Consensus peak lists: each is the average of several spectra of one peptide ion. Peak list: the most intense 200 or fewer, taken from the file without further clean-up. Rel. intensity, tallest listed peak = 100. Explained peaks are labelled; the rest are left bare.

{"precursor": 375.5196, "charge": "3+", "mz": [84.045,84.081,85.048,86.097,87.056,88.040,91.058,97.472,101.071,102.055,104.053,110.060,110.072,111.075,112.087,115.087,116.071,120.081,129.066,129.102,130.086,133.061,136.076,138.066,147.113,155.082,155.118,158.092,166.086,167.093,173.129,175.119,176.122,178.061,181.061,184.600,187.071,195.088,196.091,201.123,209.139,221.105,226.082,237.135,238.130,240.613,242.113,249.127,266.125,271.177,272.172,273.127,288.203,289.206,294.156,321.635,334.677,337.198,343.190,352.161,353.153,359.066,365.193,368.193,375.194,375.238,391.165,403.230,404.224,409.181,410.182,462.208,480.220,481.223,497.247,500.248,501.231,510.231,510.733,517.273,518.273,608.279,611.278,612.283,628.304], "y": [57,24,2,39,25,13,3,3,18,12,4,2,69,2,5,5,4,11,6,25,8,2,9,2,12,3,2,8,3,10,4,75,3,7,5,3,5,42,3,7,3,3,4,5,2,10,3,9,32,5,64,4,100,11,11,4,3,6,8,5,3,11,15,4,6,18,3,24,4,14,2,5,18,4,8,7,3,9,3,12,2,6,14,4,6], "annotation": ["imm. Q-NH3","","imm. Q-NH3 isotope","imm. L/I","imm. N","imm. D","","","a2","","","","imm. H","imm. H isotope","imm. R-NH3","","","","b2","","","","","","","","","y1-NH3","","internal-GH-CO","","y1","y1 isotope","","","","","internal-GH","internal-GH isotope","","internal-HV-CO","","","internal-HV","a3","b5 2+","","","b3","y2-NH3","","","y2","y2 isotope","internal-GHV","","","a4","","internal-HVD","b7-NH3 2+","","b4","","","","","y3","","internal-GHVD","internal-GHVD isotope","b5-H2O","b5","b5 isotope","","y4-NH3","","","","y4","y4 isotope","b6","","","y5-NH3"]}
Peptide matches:
1. AGHVDQNDIR | 99%
Mods: none | Molecular formula: C45H73N17O17 | Calculated mass: 1123.5370 Da | Intensity explained: 66% | Cleavages seen: 8 of 9

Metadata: Organism(s): Escherichia coli. Peptides were fragmented with HCD.